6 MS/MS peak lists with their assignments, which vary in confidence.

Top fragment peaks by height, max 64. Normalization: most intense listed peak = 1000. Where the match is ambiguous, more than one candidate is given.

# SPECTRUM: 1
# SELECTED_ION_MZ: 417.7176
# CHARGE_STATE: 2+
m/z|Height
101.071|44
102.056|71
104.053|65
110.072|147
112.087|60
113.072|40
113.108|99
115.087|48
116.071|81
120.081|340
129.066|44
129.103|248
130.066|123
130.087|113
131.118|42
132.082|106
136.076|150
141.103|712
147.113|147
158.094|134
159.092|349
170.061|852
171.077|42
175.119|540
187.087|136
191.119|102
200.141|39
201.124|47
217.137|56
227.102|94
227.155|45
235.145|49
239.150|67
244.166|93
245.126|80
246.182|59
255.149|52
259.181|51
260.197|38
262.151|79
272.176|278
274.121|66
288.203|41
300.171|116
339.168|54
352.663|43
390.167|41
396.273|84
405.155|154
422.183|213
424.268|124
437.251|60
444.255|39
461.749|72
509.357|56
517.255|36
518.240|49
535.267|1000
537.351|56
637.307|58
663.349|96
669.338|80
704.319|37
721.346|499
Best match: no confident match
Measured neutral mass: 833.421 Da

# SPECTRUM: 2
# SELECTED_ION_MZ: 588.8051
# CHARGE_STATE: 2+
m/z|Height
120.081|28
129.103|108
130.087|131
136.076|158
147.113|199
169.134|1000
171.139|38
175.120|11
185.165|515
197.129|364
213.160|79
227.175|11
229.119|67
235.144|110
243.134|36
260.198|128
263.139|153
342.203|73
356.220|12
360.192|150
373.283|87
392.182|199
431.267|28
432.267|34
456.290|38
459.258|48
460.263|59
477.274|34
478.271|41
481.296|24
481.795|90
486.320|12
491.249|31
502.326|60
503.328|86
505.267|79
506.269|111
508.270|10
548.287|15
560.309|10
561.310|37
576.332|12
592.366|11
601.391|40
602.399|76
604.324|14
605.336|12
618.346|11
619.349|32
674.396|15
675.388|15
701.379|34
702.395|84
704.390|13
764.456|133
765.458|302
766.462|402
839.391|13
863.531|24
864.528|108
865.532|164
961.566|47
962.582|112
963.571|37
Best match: no peptide assigned
Measured neutral mass: 1175.596 Da

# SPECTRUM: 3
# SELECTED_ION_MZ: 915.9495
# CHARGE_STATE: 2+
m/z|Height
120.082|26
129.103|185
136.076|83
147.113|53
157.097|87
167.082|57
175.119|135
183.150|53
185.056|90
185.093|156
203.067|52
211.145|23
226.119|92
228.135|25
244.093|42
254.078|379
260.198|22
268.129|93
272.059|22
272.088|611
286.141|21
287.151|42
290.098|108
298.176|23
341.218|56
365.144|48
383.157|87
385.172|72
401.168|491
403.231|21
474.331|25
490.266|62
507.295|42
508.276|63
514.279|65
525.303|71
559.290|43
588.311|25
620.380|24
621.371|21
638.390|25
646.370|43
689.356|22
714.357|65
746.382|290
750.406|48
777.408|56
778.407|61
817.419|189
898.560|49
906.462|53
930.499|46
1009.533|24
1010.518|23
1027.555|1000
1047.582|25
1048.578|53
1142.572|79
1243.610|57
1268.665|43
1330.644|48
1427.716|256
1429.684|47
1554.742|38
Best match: no reliable match
Measured neutral mass: 1829.884 Da

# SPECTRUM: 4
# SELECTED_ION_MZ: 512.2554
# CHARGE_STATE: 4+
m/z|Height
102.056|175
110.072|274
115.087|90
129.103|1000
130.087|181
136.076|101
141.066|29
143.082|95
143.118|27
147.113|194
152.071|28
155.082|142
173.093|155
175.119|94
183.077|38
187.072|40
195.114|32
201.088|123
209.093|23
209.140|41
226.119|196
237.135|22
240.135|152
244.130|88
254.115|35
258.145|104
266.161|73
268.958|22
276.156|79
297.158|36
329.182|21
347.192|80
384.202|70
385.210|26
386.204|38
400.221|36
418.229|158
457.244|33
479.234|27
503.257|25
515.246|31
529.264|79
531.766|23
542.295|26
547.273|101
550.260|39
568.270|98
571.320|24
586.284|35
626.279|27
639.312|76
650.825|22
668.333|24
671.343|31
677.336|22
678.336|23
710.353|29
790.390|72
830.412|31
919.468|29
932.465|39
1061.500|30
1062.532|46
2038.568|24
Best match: none found
Measured neutral mass: 2044.992 Da

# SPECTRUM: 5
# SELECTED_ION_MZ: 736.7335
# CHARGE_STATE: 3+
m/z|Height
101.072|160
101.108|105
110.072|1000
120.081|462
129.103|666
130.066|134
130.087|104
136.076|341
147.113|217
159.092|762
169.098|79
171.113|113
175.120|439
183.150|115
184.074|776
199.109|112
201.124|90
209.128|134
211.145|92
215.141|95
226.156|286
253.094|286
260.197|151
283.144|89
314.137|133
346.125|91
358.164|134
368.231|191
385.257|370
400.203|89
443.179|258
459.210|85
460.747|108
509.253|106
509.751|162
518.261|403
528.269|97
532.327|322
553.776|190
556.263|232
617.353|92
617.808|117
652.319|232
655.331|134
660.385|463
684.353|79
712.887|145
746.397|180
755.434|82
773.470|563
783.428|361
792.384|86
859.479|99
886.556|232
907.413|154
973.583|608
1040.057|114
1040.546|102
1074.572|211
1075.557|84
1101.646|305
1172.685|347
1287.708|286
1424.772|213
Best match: no confident match
Measured neutral mass: 2207.179 Da

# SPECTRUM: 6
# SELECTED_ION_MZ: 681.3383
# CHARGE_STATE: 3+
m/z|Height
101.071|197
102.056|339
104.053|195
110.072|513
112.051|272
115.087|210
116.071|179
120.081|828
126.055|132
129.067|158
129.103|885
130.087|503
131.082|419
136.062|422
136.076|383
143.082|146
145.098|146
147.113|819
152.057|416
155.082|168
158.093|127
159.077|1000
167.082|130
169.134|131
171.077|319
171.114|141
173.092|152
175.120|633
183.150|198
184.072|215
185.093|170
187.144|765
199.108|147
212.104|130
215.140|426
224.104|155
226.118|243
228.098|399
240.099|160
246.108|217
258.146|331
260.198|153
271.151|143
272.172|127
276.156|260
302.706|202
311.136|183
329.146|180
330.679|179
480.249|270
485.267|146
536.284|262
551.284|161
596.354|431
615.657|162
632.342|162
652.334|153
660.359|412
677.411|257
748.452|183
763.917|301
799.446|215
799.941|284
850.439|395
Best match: TGSTAGGRPIIT[Phospho]PTTAGFEK
Reliability: 95%
Precursor error: +2.4 ppm; Protein: Zinc transporter (NCU07262, Q7S953); Measured neutral mass: 2040.993 Da; Order not fixed by the main ion series: T1-G2, T4-T12, P13-T14, G17-F18
Explained peaks:
159.077,b2
129.103,y1-H2O
120.081,imm(F)
147.113,y1
130.087,y1-NH3
131.082,a2
228.098,b3-H2O
850.439,y8
102.056,imm(E)
258.146,y2-H2O
763.917,y15-H3PO4++
799.941,y16-H3PO4++ iso1
480.249,y4
276.156,y2
246.108,b3
799.446,y16-H3PO4++
329.146,b4-H2O
551.284,y5
652.334,y6
271.151,internal GGR

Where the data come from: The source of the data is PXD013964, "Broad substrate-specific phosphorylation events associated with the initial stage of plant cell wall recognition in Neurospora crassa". The specimen is from Neurospora crassa. The sample was digested using trypsin. Run on Q Exactive.